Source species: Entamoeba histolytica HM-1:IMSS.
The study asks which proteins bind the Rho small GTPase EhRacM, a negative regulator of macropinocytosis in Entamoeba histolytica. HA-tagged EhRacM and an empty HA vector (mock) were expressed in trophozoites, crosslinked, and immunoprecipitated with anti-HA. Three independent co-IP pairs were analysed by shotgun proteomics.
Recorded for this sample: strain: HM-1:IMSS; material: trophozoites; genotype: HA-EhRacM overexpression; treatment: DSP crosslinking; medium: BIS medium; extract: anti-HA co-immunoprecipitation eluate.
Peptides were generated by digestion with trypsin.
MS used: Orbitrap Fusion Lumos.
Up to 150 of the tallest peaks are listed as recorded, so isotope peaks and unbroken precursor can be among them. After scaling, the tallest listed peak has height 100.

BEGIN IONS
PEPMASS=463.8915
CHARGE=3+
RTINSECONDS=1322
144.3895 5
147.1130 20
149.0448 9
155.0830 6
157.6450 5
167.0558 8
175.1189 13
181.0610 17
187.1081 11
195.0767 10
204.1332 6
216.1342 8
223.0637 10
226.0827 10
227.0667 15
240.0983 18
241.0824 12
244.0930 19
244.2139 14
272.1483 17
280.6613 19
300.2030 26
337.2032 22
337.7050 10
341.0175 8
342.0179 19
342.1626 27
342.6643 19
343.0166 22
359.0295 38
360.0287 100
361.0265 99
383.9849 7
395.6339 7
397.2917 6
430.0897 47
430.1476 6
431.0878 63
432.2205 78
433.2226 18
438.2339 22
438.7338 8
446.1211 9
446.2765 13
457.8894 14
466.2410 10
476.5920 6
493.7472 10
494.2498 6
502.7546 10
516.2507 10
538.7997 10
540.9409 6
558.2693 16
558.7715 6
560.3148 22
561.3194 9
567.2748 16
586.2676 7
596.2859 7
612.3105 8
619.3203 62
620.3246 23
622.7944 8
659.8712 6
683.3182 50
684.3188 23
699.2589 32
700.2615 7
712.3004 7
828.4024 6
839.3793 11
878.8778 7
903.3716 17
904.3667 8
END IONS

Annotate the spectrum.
{"175.1189": "y1", "240.0983": "b2-NH3", "272.1483": "y5-NH3^2+", "280.6613": "y5^2+", "337.2032": "y6^2+", "337.7050": "y6^2+ M+1", "432.2205": "y4", "433.2226": "y4 M+1", "438.2339": "y8^2+", "438.7338": "y8^2+ M+1", "457.8894": "precursor-H2O^3+", "493.7472": "y9-H2O^2+", "494.2498": "y9-H2O^2+ M+1", "502.7546": "y9^2+", "558.2693": "y10-H2O^2+", "558.7715": "y10-H2O^2+ M+1", "560.3148": "y5", "561.3194": "y5 M+1", "567.2748": "y10^2+", "622.7944": "y11-NH3^2+", "699.2589": "b6-H2O", "700.2615": "b6-H2O M+1"}

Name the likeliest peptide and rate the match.
QQEESDIKGAER 0.99

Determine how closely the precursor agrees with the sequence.
The deviation from the calculated m/z of 463.8917 is -0.4 ppm.

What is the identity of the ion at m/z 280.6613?
The identity of the m/z 280.6613 peak is y5^2+: the last 5 residues (KGAER), charge 2+.

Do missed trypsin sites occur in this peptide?
Yes: after K8 (1 in all).

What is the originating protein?
Uncharacterized protein (EHI_178890, C4LUV3), residues 73 to 84.